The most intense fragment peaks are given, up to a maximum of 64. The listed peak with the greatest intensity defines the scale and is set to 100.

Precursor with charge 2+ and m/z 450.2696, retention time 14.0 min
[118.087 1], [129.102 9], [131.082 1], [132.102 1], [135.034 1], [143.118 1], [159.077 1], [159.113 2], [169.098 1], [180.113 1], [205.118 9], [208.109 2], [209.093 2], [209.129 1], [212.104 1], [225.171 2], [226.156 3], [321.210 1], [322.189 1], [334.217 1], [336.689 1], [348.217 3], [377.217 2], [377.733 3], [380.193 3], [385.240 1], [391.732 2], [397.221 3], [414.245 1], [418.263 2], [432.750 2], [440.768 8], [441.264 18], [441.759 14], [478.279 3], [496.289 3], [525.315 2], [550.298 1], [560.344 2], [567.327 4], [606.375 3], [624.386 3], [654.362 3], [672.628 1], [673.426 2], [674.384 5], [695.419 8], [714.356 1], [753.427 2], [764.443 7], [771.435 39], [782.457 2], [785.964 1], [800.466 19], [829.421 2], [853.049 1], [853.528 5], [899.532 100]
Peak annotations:
118.09 → y1
131.08 → internal AS-CO
159.08 → internal AS
205.12 → y2
209.13 → b2-NH3
212.10 → internal PN
226.16 → b2
322.19 → b3-H2O
348.22 → b7^2+
377.22 → y8-H2O^2+
380.19 → b4-NH3
391.73 → b8^2+
397.22 → b4
441.26 → precursor-H2O^2+
441.76 → precursor-NH3^2+
496.29 → internal PNGKV
525.32 → b5
560.34 → y6
567.33 → internal PNGKVA
606.38 → b6-H2O
624.39 → b6
674.38 → y7
695.42 → b7
753.43 → y8-H2O
764.44 → b8-H2O
771.44 → y8
782.46 → b8
899.53 → precursor
Interpretation: KPNGKVASV - 99%
Modified residues: none; Theoretical neutral mass: 898.5236 Da; Share of listed intensity explained: 74%; Cleavages seen: 8 of 8; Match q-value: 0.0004; From protein: Asparagine synthetase [glutamine-hydrolyzing] (ASNS, P08243); Location: 191-199

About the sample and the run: Sample species: Homo sapiens. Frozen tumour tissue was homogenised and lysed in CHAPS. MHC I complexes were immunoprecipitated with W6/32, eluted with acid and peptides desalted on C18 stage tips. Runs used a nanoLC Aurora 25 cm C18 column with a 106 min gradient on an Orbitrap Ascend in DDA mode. Conditions of this sample: material: primary tumor tissue (colon); clinical group: colorectal adenocarcinoma; extract: HLA class I peptides (W6/32 immunoprecipitation). Which protease was used? None; the peptides were measured undigested. Which instrument? Orbitrap Ascend.